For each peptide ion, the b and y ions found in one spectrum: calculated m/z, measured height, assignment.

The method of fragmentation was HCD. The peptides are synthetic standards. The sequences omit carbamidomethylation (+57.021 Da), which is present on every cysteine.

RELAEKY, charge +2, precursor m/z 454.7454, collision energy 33
1. 182.08|1700 y1
2. 286.15|500 b2
3. 310.18|1100 y2
4. 399.24|1200 b3
5. 470.27|4199 b4
6. 599.31|10000 b5
7. 727.41|2600 b6

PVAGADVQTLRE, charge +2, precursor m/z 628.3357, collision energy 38
1. 148.06|100 y1
2. 197.13|6201 b2
3. 268.17|1500 b3
4. 304.16|500 y2
5. 325.19|700 b4
6. 417.25|500 y3
7. 511.25|400 b6
8. 518.29|800 y4
9. 610.32|100 b7
10. 646.35|1200 y5
11. 738.38|100 b8
12. 745.42|4500 y6
13. 860.45|1600 y7
14. 931.48|1000 y8
15. 988.51|3601 y9
16. 1059.54|10000 y10
17. 1158.61|2100 y11

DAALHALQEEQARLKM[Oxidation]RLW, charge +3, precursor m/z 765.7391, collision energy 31
1. 187.07|2700 b2
2. 205.10|400 y1
3. 258.11|7300 b3
4. 371.19|900 b4
5. 508.25|2700 b5
6. 509.80|100 y7++
7. 579.29|2100 b6
8. 609.35|600 y9++
9. 673.87|1000 y10++
10. 692.37|900 b7
11. 717.36|200 b13++
12. 738.39|1400 y11++
13. 802.42|2100 y12++
14. 820.43|300 b8
15. 837.95|300 b15++
16. 858.96|4600 y13++
17. 862.50|6899 y6
18. 894.48|10000 y14++
19. 949.47|300 b9
20. 963.01|7500 y15++
21. 1019.55|1100 y16++
22. 1055.07|500 y17++

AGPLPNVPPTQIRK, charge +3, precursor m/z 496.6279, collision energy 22
1. 129.07|300 b2
2. 226.12|1000 b3
3. 339.20|900 b4
4. 420.26|1000 y7++
5. 526.81|200 y9++
6. 575.34|10000 y10++
7. 649.37|200 b7
8. 680.41|1100 y12++
9. 708.92|300 y13++
10. 742.46|200 y6
11. 839.51|800 y7

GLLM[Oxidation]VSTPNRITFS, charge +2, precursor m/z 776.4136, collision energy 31
1. 171.11|1000 b2
2. 253.12|900 y2
3. 284.20|3899 b3
4. 354.17|200 y3
5. 431.23|2800 b4
6. 530.30|1000 b5
7. 543.29|400 b10++
8. 617.33|300 b6
9. 623.35|300 y5
10. 718.38|200 b7
11. 834.45|6401 y7
12. 935.49|2800 y8
13. 1022.53|10000 y9
14. 1085.58|600 b10
15. 1121.59|5000 y10
16. 1198.66|500 b11
17. 1268.63|1300 y11
18. 1299.71|800 b12
19. 1381.71|300 y12

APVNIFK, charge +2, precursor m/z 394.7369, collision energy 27
1. 147.11|400 y1
2. 169.10|600 b2
3. 294.18|500 y2
4. 359.22|10000 y6++
5. 407.27|200 y3
6. 495.29|100 b5
7. 521.31|1300 y4
8. 620.38|2800 y5
9. 717.43|1899 y6

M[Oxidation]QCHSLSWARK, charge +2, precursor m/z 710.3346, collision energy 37
1. 147.11|700 y1
2. 276.10|2000 b2
3. 303.21|800 y2
4. 374.25|1200 y3
5. 436.13|1899 b3
6. 492.77|1600 y8++
7. 560.33|1700 y4
8. 572.79|2000 y9++
9. 573.19|400 b4
10. 636.82|400 y10++
11. 637.28|400 b10++
12. 647.36|4399 y5
13. 660.22|500 b5
14. 760.45|3501 y6
15. 847.48|10000 y7
16. 984.54|5400 y8
17. 1144.57|5400 y9
18. 1272.63|300 y10